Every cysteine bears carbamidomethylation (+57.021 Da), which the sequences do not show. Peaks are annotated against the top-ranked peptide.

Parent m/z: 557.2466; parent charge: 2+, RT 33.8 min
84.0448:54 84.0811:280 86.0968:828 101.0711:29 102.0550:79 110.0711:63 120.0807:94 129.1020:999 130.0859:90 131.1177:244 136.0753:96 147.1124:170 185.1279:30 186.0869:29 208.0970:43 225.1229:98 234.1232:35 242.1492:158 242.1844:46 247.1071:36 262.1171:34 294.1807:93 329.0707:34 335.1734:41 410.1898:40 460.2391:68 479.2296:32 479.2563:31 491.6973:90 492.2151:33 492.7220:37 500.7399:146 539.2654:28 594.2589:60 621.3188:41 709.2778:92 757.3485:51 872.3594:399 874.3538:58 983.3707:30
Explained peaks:
| m/z | ion |
|---|---|
| 84.0448 | imm. Q-NH3 |
| 84.0811 | imm. K-NH3 |
| 86.0968 | imm. L/I |
| 101.0711 | imm. Q |
| 129.1020 | y1-H2O |
| 130.0859 | y1-NH3 |
| 136.0753 | imm. Y |
| 147.1124 | y1 |
| 225.1229 | b2-NH3 |
| 242.1492 | b2 |
| 335.1734 | y3 |
| 479.2296 | y5 |
| 491.6973 | y9-H2O²⁺ |
| 594.2589 | y6 |
| 709.2778 | y7 |
| 872.3594 | y8 |
| 983.3707 | y9-NH3 |
Leading candidate: LQYDDGSGMK, 0.99
Modified residues: none; Explained intensity: 72%; Bonds covered: 6 of 9; Protein match: DNA damage-binding protein 1 (DDB1, Q16531); Measured neutral mass: 1112.479 Da; Residues the ladder does not order: L1-Q2, G6-S7, G8-M9

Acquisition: Biological source: Homo sapiens. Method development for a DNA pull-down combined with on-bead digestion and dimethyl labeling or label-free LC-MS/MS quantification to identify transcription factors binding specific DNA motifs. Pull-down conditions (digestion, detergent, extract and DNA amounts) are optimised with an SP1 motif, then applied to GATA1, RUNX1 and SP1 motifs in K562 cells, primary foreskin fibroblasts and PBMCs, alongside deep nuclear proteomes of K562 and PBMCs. Tandem mass spectra were obtained by HCD.